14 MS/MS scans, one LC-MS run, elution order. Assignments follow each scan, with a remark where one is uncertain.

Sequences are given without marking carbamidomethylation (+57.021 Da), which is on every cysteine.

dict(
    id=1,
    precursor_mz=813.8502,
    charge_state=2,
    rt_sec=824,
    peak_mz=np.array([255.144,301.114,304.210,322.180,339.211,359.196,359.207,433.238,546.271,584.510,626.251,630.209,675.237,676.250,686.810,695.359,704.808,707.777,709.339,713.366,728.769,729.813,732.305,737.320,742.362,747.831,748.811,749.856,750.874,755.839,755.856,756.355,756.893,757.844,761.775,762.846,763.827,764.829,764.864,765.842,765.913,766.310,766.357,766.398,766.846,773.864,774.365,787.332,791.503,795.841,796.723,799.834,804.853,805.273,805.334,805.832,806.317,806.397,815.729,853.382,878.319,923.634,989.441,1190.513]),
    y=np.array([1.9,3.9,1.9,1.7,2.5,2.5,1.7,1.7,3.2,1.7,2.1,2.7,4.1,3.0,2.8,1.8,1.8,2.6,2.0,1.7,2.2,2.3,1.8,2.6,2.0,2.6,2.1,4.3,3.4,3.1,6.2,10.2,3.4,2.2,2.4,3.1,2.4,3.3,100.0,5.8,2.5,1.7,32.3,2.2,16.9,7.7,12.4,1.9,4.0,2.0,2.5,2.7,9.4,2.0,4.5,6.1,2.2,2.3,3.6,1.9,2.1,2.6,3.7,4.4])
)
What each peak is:
- 359.207: y3 +SPR
- 989.441: y9
- 1190.513: y12 +GGS
- 255.144: y2-NH3
- 686.810: y14-H3PO4 2+
- 339.211: b3-H3PO4
- 626.251: b12-NH3 2+
- 764.864: p-H3PO4 2+
- 804.853: p-H2O 2+
- 805.334: p-NH3 2+
- 805.832: p-NH3 2+ isotope
Match: RLS(ph)GGSHSYGGESPR (likely, 70%) / RLSGGSHS(ph)YGGESPR (long shot, 15%) / another sequence or form (long shot, 15%)
The fragments leave the site open.

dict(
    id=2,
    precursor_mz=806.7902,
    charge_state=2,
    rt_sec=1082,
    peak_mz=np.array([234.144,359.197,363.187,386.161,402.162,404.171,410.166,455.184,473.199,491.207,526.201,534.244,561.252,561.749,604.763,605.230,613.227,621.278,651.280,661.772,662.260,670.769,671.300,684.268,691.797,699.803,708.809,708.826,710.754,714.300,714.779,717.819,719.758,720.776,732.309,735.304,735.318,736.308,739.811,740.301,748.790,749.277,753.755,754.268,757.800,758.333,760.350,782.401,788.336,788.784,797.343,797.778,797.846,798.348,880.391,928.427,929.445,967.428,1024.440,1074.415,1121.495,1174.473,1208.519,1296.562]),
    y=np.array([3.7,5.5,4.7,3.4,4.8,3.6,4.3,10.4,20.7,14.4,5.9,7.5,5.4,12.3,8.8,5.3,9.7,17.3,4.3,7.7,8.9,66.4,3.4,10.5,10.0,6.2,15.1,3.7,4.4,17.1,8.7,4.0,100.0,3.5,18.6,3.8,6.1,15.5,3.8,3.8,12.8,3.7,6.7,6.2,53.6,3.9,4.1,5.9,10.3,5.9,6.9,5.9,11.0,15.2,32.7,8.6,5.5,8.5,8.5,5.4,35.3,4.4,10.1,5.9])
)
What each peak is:
- 234.144: y2 +SK
- 363.187: y3 +E
- 534.244: y5 +GN
- 621.278: y6 +S
- 736.308: y7 +D
- 1174.473: y11
- 719.758: y13 2+ +PS(ph)
- 670.769: y13-H3PO4 2+
- 710.754: y13-H2O 2+
- 714.300: y14-H3PO4 2+
- 754.268: y14-H2O 2+
- 757.800: p-H3PO4 2+
- 797.778: p-H2O 2+
Match: SSPS(ph)TGS(ph)LDSGNESK (toss-up, 55%) / SSPST(ph)GS(ph)LDSGNESK (long shot, 25%) / SSPS(ph)T(ph)GSLDSGNESK (long shot, 15%)
The fragments leave the site open.

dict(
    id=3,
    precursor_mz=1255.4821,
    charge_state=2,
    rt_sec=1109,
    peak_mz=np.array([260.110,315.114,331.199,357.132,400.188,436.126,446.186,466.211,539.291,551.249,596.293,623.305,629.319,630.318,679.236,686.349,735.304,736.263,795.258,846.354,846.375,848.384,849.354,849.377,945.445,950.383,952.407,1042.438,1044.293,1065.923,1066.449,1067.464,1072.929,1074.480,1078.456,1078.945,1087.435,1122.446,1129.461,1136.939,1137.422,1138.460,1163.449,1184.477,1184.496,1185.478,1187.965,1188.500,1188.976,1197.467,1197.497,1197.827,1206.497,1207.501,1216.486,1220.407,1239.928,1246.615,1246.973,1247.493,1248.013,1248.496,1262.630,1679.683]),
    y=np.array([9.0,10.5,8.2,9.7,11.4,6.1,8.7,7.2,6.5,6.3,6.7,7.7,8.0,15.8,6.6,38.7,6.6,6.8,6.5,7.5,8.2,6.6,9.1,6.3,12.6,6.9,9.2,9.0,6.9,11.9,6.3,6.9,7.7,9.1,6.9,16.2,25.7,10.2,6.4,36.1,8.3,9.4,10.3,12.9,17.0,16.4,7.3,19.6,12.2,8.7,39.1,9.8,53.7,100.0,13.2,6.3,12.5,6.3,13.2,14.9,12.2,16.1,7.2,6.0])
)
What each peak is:
- 331.199: y3 +PSK
- 629.319: y6 +PNS
- 686.349: y7 +G
- 846.375: y8 +C
- 945.445: y9 +V
- 1074.480: y10 +E
- 551.249: b5
- 1220.407: b11
- 1087.435: y21-H3PO4 2+
- 735.304: b7-H3PO4
- 849.354: b8-H3PO4
- 1122.446: b11-H3PO4
- 1206.497: p-H3PO4 2+
- 1246.973: p-NH3 2+
Match: HTPNTS(ph)DNEGSDTEVCGPNSPSK (likely, 65%) / HT(ph)PNTSDNEGSDTEVCGPNSPSK (long shot, 15%) / HTPNTSDNEGS(ph)DTEVCGPNSPSK (long shot, 10%)
The fragments leave the site open.

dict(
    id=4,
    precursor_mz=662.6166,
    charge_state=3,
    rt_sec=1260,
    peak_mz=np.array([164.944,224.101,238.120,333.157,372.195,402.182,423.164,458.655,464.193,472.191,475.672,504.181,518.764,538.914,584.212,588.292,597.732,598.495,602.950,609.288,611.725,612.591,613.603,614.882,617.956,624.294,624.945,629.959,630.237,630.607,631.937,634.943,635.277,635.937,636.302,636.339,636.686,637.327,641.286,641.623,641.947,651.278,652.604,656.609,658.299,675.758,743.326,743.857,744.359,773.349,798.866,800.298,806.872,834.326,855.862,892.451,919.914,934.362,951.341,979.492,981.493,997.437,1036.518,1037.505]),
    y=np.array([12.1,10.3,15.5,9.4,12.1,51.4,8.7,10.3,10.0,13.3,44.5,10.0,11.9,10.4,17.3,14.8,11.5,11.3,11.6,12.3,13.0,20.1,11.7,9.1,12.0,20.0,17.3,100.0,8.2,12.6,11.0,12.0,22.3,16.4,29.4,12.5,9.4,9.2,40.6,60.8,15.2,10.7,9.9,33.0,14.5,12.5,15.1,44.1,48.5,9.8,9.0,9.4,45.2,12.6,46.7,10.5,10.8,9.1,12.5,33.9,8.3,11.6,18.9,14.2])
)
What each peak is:
- 636.339: y5
- 892.451: y7 +QQ
- 979.492: y8 +S
- 1036.518: y9 +G
- 518.764: y9 2+
- 743.857: y13 2+
- 855.862: y15 2+ +GS(ph)
- 919.914: y16 2+ +K
- 333.157: b3 +M(ox)KG
- 475.672: b8 2+
- 504.181: b9 2+ +G
- 611.725: b11 2+ +SQ
- 675.758: b12 2+ +Q
- 806.872: y15-H3PO4 2+
- 402.182: b4-H3PO4
- 629.959: p-H3PO4 3+
- 641.286: p-CH4SO 3+
- 656.609: p-H2O 3+
- 641.623: p-CH4SO 3+ isotope
- 744.359: y13 2+ isotope
Match: M(ox)KGS(ph)PSEHGSQQSIFNR (near certain, 99%)
Elemental formula: C78H125N26O31PS | Calculated mass: 1984.8462 Da | Error: -9.2 ppm

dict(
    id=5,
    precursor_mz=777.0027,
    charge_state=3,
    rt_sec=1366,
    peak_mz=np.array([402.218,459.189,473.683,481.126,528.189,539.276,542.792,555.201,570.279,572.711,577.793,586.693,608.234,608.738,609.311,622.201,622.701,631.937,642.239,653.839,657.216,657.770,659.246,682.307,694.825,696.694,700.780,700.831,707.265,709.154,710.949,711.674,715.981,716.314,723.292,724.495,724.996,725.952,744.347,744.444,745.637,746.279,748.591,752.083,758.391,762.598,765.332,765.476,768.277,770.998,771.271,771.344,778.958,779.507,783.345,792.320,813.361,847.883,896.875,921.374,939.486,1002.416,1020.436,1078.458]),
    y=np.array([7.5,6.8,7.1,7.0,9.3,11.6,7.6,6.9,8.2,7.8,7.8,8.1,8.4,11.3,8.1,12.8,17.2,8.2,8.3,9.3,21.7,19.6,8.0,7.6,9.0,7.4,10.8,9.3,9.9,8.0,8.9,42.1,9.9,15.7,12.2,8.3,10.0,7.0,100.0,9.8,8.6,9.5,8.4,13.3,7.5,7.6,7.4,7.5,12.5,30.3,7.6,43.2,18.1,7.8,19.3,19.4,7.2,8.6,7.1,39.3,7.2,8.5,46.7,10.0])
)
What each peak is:
- 609.311: y5
- 542.792: y9 2+
- 765.332: b7
- 1078.458: b10 +PSE
- 682.307: y11-NH3 2+
- 744.347: p-H3PO4 3+
- 770.998: p-H2O 3+
- 771.344: p-NH3 3+
Match: S(ph)PSGLRSPSES(ph)PQHIAHPER (toss-up, 40%) / SPSGLRS(ph)PSES(ph)PQHIAHPER (long shot, 5%) / another sequence or form (toss-up, 55%)
The fragments leave the site open.

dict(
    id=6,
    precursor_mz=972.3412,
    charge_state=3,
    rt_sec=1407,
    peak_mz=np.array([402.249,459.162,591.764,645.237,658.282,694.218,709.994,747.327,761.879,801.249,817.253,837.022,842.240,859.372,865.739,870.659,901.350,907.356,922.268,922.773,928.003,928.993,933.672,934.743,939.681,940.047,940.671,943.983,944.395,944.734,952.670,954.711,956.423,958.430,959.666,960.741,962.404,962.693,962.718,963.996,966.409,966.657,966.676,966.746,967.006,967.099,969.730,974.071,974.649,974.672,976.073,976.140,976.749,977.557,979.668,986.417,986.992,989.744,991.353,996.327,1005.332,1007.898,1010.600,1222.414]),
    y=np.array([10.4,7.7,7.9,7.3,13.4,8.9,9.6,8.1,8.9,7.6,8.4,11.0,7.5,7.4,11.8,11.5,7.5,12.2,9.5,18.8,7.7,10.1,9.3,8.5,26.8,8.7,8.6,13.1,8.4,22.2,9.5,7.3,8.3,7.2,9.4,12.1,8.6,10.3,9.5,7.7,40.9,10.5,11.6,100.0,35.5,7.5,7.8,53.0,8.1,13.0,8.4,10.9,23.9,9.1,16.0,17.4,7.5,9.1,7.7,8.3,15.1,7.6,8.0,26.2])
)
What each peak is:
- 402.249: y3 +VQR
- 747.327: y6 +DDD
- 907.356: y7 +C
- 922.268: y14 2+
- 1222.414: y19 2+
- 658.282: b12 2+
- 694.218: y11-H3PO4 2+
- 996.327: b17-NH3 2+
- 939.681: p-H3PO4 3+
- 966.676: p-NH3 3+
- 922.773: y14 2+ isotope
- 967.006: p-NH3 3+ isotope
Match: EAAAESDRELNEDDS(ph)T(ph)DCDDDVQR (toss-up, 40%) / EAAAES(ph)DRELNEDDS(ph)TDCDDDVQR (long shot, 35%) / EAAAES(ph)DRELNEDDST(ph)DCDDDVQR (long shot, 15%)
The fragments leave the site open.

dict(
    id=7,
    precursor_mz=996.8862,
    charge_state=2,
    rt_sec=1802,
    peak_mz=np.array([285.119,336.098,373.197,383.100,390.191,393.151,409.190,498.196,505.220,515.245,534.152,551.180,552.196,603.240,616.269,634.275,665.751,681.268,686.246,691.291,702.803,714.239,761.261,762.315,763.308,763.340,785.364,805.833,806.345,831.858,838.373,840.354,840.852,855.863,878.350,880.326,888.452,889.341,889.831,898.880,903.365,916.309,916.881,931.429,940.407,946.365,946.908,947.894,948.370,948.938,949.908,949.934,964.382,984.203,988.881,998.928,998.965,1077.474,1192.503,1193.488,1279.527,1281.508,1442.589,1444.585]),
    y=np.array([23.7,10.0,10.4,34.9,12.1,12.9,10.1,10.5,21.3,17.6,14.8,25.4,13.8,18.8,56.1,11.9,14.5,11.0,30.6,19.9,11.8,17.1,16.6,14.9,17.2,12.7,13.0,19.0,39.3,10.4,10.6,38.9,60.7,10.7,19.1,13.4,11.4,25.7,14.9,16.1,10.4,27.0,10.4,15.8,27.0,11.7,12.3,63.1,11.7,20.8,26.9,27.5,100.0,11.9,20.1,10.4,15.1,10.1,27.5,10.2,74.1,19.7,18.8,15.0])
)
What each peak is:
- 390.191: y4
- 505.220: y5 +D
- 634.275: y6 +E
- 691.291: y7 +G
- 762.315: y8 +A
- 964.382: y10 +SD
- 1077.474: y11 +I
- 1192.503: y12 +D
- 1279.527: y13 +S
- 1442.589: y14 +Y
- 805.833: y16 2+ +PA
- 889.341: y17 2+ +S(ph)
- 946.365: y18 2+ +N
- 383.100: b3 +TNS(ph)
- 551.180: b5 +PA
- 714.239: b6 +Y
- 916.309: b8 +SD
- 840.354: y17-H3PO4 2+
- 880.326: y17-H2O 2+
- 285.119: b3-H3PO4
- 534.152: b5-NH3
- 616.269: b6-H3PO4
- 931.429: b9-H3PO4
- 947.894: p-H3PO4 2+
- 840.852: y17-H3PO4 2+ isotope
Match: TNS(ph)PAYSDISDAGEDGEGK (near certain, 99%)
Elemental formula: C77H118N21O39P | Calculated mass: 1991.7633 Da | Error: -2.8 ppm

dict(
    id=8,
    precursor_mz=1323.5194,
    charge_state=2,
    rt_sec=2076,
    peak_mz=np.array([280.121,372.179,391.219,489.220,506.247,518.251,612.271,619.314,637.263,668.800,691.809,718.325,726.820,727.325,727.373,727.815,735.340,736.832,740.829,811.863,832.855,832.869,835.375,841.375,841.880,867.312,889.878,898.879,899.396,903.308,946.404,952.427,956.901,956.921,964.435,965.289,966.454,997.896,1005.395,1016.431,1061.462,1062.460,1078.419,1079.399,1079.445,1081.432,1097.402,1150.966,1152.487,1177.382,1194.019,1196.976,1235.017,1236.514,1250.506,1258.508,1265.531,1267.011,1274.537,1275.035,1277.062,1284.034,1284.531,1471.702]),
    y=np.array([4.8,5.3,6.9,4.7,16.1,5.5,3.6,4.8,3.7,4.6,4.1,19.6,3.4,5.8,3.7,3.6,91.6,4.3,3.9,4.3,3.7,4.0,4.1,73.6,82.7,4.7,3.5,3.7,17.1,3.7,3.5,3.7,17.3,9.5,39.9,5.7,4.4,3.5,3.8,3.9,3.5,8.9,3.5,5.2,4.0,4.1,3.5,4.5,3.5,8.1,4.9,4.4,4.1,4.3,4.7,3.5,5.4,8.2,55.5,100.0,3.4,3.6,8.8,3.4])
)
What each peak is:
- 518.251: y4
- 964.435: y8
- 1079.445: y9 +D
- 735.340: y12 2+ +PHR
- 841.375: y14 2+ +PD
- 898.879: y15 2+ +D
- 965.289: b8
- 1177.382: b10 +PD
- 372.179: y3-NH3
- 946.404: y8-H2O
- 1061.462: y9-H2O
- 726.820: y12-NH3 2+
- 832.869: y14-NH3 2+
- 889.878: y15-H2O 2+
- 1005.395: y17-NH3 2+
- 637.263: b6-H3PO4
- 867.312: b8-H3PO4
- 1079.399: b10-H3PO4
- 1274.537: p-H3PO4 2+
- 391.219: internal PHR
- 506.247: internal DPHR
- 718.325: internal PDPHRD
- 727.325: y12-NH3 2+ isotope
- 841.880: y14 2+ isotope
- 1275.035: p-H3PO4 2+ isotope
Match: FTGS(ph)FDDDPDPHRDPYGEEVDR (likely, 65%) / FT(ph)GSFDDDPDPHRDPYGEEVDR (long shot, 25%)
The fragments leave the site open.

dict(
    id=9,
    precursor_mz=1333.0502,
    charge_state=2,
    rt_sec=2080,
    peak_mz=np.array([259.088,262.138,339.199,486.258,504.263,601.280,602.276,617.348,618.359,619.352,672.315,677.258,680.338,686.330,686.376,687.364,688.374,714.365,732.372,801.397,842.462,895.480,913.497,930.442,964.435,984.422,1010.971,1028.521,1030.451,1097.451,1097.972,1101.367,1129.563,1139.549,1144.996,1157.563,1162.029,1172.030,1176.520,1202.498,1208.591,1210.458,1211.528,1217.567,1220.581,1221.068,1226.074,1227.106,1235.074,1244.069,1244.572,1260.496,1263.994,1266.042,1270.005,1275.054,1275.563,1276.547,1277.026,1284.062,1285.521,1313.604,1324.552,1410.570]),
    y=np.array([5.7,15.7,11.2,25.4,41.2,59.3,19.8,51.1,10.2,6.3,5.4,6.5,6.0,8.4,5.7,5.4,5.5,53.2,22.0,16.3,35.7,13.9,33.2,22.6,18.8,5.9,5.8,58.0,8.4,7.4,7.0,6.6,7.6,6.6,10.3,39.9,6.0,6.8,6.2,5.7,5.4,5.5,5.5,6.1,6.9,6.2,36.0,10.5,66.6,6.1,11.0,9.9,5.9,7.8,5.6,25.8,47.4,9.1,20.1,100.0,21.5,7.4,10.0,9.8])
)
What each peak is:
- 262.138: y2 +DK
- 504.263: y4 +EI
- 617.348: y5 +L
- 732.372: y6 +D
- 486.258: b4
- 601.280: b5 +D
- 714.365: b6 +L
- 842.462: b7 +K
- 913.497: b8 +A
- 1028.521: b9 +D
- 1157.563: b10 +E
- 1202.498: b20 2+
- 801.397: y7-H3PO4
- 930.442: y8-H3PO4
- 1410.570: y12-H3PO4
- 1210.458: y20-H2O 2+
- 1260.496: y21-NH3 2+
- 339.199: b3-H2O
- 895.480: b8-H2O
- 1139.549: b10-H2O
- 1129.563: a10
- 1284.062: p-H3PO4 2+
- 1324.552: p-NH3 2+
Match: KVEEDLKADEPS(ph)SEES(ph)DLEIDK (likely, 70%) / KVEEDLKADEPSS(ph)EES(ph)DLEIDK (long shot, 25%)
The fragments leave the site open.

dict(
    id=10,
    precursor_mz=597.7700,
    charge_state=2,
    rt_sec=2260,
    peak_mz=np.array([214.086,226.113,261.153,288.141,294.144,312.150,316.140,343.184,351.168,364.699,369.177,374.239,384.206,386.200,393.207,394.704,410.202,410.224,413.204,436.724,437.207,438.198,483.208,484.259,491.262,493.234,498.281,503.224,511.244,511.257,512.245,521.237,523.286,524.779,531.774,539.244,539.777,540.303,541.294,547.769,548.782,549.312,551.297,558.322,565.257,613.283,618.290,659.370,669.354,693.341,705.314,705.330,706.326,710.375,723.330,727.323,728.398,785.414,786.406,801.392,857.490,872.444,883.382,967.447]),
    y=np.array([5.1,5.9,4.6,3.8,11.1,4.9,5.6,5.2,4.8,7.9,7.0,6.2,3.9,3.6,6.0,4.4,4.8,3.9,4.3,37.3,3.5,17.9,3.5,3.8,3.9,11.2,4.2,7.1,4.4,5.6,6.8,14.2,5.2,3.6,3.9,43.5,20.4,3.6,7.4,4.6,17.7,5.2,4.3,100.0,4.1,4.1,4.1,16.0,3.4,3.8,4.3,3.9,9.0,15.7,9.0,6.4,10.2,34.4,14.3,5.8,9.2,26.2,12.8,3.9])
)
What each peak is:
- 261.153: y2 +NK
- 374.239: y3 +L
- 558.322: y5 +PS
- 659.370: y6 +T
- 883.382: y8 +GS(ph)
- 312.150: b3 +(pyro)-QLS
- 369.177: b4 +G
- 541.294: y5-NH3
- 728.398: y7-H3PO4
- 364.699: y7-H3PO4 2+
- 785.414: y8-H3PO4
- 393.207: y8-H3PO4 2+
- 872.444: y9-H3PO4
- 436.724: y9-H3PO4 2+
- 294.144: b3-H2O
- 351.168: b4-H2O
- 438.198: b5-H3PO4
- 539.244: b6-H3PO4
- 723.330: b8-H3PO4
- 548.782: p-H3PO4 2+
Match: (pyro)-QLSGS(ph)TPSLNK (near certain, 99%)
Elemental formula: C47H80N13O21P | Calculated mass: 1193.5329 Da | Error: -6.3 ppm

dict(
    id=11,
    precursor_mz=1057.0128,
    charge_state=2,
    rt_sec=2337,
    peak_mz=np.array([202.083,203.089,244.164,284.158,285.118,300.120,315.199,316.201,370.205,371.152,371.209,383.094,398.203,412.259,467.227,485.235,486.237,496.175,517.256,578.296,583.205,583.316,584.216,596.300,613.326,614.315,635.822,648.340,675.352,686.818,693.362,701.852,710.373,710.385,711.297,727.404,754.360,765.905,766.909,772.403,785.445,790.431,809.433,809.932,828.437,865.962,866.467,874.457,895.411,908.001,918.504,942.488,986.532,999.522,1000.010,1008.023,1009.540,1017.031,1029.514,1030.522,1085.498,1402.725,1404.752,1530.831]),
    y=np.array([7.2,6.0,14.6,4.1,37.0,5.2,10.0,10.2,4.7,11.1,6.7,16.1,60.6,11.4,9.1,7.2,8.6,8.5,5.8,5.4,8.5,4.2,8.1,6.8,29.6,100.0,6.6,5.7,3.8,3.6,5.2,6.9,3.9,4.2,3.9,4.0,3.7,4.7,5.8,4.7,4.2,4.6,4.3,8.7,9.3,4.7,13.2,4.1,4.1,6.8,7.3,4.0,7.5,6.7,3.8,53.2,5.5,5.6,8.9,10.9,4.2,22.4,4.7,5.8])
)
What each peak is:
- 244.164: y2 +PK
- 315.199: y3 +A
- 517.256: y5 +SD
- 614.315: y6 +P
- 727.404: y7 +L
- 828.437: y8 +T
- 942.488: y9 +N
- 1029.514: y10 +S
- 1402.725: y13 +PYI
- 701.852: y13 2+
- 1530.831: y14 +K
- 765.905: y14 2+
- 809.433: y15 2+ +S
- 865.962: y16 2+ +I
- 202.083: b2 +SN
- 383.094: b3 +T(ph)
- 496.175: b4 +I
- 583.205: b5 +S
- 711.297: b6 +K
- 596.300: y6-H2O
- 710.373: y7-NH3
- 693.362: y13-NH3 2+
- 285.118: b3-H3PO4
- 398.203: b4-H3PO4
- 485.235: b5-H3PO4
- 613.326: b6-H3PO4
- 710.385: b7-H3PO4
- 986.532: b9-H3PO4
- 1008.023: p-H3PO4 2+
- 300.120: internal PSD
- 371.152: internal PSDA
- 1030.522: y10 isotope
Match: SNT(ph)ISKPYISNTLPSDAPK (toss-up, 50%) / S(ph)NTISKPYISNTLPSDAPK (toss-up, 50%)
The fragments leave the site open.

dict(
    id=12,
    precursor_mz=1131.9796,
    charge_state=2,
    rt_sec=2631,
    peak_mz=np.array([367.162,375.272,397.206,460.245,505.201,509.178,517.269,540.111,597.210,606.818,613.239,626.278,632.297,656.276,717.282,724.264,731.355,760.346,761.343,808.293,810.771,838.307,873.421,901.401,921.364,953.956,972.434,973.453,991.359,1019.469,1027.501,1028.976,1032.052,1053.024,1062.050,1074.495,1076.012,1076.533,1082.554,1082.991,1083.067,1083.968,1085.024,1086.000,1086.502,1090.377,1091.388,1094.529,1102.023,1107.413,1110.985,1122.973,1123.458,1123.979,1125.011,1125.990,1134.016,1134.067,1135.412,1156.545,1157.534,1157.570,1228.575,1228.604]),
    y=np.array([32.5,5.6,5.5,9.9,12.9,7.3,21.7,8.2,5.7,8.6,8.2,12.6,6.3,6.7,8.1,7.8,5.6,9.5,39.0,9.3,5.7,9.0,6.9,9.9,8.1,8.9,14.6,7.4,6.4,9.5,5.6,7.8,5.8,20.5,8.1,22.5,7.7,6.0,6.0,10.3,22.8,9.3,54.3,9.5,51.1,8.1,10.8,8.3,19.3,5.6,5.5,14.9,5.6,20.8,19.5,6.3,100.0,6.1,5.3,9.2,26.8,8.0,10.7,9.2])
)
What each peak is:
- 460.245: y4
- 517.269: y5 +G
- 760.346: y7 +EN
- 1156.545: y11
- 1107.413: b10
- 367.162: b4-NH3
- 613.239: b6-H3PO4
- 1090.377: b10-NH3
- 1082.991: p-H3PO4 2+
- 1122.973: p-H2O 2+
- 1123.458: p-NH3 2+
- 1091.388: b10-NH3 isotope
Match: QPGTCS(ph)PDLAAPLDENGAVDR (very likely, 85%) / another sequence or form (long shot, 15%)
Elemental formula: C89H144N27O38PS | Calculated mass: 2261.9624 Da | Error: -7.8 ppm

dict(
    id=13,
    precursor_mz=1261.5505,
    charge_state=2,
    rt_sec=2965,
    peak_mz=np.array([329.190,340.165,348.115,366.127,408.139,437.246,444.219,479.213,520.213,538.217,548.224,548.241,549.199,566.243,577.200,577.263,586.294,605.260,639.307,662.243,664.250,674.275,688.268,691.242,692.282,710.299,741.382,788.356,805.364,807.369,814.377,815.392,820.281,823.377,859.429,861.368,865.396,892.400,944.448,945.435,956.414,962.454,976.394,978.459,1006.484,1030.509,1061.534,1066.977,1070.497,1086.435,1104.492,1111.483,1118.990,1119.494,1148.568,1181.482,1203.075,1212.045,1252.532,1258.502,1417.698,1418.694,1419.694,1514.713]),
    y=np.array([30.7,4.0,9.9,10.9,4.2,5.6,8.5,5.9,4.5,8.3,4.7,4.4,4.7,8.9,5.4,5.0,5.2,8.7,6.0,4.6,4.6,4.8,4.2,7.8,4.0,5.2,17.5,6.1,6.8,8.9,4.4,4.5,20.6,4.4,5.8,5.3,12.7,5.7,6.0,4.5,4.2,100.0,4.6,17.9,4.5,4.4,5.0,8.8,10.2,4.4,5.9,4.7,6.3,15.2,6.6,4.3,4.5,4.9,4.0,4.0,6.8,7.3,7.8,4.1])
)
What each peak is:
- 329.190: y3 +PGR
- 444.219: y4 +D
- 741.382: y7 +PSL
- 1181.482: y11
- 366.127: b3 +DSY
- 479.213: b4 +L
- 566.243: b5 +S
- 710.299: b7 +GS
- 823.377: b8 +L
- 1514.713: y16-H3PO4
- 348.115: b3-H2O
- 548.241: b5-H2O
- 605.260: b6-H2O
- 692.282: b7-H2O
- 805.364: b8-H2O
- 892.400: b9-H2O
- 1252.532: p-H2O 2+
Match: DSYLSGSLSSGSLSGSES(ph)PSLDPGR (likely, 75%) / DSYLSGSLSSGSLSGS(ph)ESPSLDPGR (long shot, 10%) / another sequence or form (long shot, 15%)
The fragments leave the site open.

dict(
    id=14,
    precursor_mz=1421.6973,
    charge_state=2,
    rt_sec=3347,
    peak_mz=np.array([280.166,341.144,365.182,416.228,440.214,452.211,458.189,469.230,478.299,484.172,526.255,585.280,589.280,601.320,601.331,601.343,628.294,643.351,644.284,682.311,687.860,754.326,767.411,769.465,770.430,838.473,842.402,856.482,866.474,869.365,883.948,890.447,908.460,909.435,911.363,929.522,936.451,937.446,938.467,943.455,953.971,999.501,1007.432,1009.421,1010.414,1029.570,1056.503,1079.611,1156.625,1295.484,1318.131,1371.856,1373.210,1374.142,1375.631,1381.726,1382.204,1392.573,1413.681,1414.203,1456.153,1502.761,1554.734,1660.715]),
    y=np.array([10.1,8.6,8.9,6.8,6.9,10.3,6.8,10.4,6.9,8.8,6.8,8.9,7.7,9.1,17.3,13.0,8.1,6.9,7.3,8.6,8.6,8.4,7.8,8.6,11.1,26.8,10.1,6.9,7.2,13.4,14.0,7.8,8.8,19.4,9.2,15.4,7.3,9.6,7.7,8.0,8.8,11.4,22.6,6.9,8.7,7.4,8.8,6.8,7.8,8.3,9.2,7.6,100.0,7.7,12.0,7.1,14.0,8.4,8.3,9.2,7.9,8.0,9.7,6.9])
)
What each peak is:
- 601.343: y5
- 999.501: y8 +PWD
- 1056.503: y9 +G
- 953.971: y19 2+
- 769.465: b7
- 936.451: b8 +S(ph)
- 838.473: b8-H3PO4
- 908.460: a8
Match: (ac)-ALVTVSRS(ph)PPGSGASTPVGPWDQAVQR (toss-up, 45%) / another sequence or form (toss-up, 55%)

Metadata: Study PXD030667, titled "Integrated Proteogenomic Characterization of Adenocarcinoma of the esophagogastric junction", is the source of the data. The material is from Homo sapiens. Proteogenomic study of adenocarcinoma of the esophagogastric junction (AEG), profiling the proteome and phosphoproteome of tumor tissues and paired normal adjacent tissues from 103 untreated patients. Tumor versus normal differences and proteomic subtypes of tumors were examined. Proteins were cut into peptides with trypsin. MS used: autoflex.